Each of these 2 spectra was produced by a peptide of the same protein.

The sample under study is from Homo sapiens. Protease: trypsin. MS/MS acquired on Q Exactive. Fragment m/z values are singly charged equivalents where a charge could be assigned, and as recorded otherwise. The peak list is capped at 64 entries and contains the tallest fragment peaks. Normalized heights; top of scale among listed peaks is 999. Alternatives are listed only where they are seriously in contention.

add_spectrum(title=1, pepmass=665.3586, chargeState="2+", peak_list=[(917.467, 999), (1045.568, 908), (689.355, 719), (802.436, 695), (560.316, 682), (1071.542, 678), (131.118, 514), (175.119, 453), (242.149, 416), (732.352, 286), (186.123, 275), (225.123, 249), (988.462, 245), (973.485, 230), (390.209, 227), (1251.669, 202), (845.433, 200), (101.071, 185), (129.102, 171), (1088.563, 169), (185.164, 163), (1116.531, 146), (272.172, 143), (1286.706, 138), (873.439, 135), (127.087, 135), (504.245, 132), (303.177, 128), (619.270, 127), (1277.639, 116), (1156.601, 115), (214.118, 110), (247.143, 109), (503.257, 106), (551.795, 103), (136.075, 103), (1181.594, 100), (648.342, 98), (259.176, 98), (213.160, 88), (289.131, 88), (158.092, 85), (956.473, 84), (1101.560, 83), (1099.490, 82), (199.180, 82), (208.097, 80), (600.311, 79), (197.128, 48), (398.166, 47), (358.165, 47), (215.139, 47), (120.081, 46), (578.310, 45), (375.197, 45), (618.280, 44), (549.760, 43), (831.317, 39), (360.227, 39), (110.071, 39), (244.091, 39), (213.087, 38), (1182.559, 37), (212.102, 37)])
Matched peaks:
- 101.07: imm Q
- 158.09: y1-NH3
- 175.12: y1
- 225.12: b2-NH3
- 242.15: b2
- 303.18: y2
- 390.21: y3
- 560.32: y5
- 578.31: b10++
- 600.31: y10-NH3++
- 689.36: y6
- 802.44: y7
- 917.47: y8
- 1071.54: y9-NH3
- 1088.56: y9
Sequence: LQK[+43.0058]DLEGLSQR
Certainty: 90%

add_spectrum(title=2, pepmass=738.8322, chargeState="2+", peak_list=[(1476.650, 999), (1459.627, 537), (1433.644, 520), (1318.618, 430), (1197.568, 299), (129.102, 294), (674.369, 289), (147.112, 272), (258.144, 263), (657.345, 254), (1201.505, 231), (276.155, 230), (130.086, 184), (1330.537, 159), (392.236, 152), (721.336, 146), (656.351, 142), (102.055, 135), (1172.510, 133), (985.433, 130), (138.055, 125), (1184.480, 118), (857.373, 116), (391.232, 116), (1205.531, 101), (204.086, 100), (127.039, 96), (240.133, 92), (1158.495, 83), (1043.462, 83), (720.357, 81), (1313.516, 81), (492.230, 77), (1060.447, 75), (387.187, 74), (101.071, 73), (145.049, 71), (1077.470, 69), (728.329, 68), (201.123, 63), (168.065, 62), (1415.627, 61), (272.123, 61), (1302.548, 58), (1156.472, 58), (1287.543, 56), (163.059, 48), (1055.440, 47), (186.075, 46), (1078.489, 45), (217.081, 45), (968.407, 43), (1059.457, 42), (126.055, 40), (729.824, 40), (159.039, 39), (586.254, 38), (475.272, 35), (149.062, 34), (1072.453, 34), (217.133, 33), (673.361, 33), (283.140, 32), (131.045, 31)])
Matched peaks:
- 101.07: imm Q
- 102.06: imm E
- 129.10: y1-H2O
- 130.09: y1-NH3
- 131.05: a1
- 147.11: y1
- 159.04: b1
- 258.14: y2-H2O
- 272.12: b2
- 276.16: y2
- 387.19: y3-H2O
- 492.23: y4
- 728.33: b6
- 729.82: p-H2O++
- 857.37: b7
- 968.41: b8-NH3
- 985.43: b8
- 1055.44: b9-NH3
- 1059.46: y9-H2O
- 1060.45: y9-NH3
- 1072.45: b9
- 1077.47: y9
- 1184.48: b10-NH3
- 1201.51: b10
- 1205.53: y10
- 1302.55: a11
- 1313.52: b11-NH3
- 1318.62: y11
- 1330.54: b11
- 1476.65: p
Sequence: [+43.0058]-DLQGRDEQSEEK
Certainty: 85%
Runners-up: something unlisted - 15%

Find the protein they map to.
Myosin-9 (MYH9, P35579).